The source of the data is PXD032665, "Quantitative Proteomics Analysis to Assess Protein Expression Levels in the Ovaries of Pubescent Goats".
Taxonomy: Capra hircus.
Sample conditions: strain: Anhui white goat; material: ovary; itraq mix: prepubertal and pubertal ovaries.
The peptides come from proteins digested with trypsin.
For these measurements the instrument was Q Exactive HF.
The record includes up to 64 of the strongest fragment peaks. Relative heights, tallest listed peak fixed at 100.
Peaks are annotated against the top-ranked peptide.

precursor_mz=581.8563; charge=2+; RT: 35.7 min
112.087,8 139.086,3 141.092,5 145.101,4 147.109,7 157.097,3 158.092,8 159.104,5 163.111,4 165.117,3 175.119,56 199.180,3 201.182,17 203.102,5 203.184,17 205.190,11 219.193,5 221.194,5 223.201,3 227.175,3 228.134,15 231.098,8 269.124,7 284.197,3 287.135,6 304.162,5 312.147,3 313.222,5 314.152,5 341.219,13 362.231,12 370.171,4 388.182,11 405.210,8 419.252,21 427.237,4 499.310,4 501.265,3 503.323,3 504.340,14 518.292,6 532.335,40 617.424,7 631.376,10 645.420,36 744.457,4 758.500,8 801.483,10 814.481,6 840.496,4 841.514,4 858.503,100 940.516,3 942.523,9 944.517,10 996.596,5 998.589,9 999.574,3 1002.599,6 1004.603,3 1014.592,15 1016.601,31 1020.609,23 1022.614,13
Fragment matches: immonium R-NH3 at 112.087, y1-NH3 at 158.092, y1 at 175.119, internal-GIL at 284.197, y2-NH3 at 287.135, y2 at 304.162, b1 at 362.231, y3-NH3 at 388.182, y3 at 405.210, b2 at 419.252, y4-NH3 at 501.265, a3 at 504.340, y4 at 518.292, b3 at 532.335, a4 at 617.424, y5 at 631.376, b4 at 645.420, y6 at 744.457, b5 at 758.500, y7 at 801.483
Possible peptides:
1. [iTRAQ8plex]-GGILITER | confident
Monoisotopic mass: 1161.7024 Da | Precursor mass error: -3.8 ppm | Backbone bonds with an ion: 7 of 7 | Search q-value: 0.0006 | Measured neutral mass: 1161.698 Da